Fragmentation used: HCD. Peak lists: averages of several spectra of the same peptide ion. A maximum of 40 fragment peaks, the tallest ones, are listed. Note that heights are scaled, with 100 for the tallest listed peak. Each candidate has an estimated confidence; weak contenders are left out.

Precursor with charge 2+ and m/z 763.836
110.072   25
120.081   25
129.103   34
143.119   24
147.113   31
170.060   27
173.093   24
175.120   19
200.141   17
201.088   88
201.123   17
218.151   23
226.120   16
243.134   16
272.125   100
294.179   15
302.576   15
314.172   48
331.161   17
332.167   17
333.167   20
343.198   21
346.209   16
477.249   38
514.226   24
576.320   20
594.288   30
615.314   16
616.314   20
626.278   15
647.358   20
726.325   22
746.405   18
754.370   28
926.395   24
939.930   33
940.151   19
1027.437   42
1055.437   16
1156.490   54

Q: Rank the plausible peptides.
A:
- AEAVTC(+305.07)AVMQAK, 99%

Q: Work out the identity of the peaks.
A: y_1-H2O+ = 129.103, y_1+ = 147.113, a_2+ = 173.093, y_2-H2O+ = 200.141, b_2+ = 201.088, y_2-NH3+ = 201.123, y_2+ = 218.151, b_3+ = 272.125, y_3+ = 346.209, y_4+ = 477.249, y_5+ = 576.320, y_6+ = 647.358, y_7+ = 1055.437, y_8+ = 1156.490

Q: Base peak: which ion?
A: The peak at m/z 272.125 is assigned to b_3+, which represents the first 3 residues (AEA), charge 1+.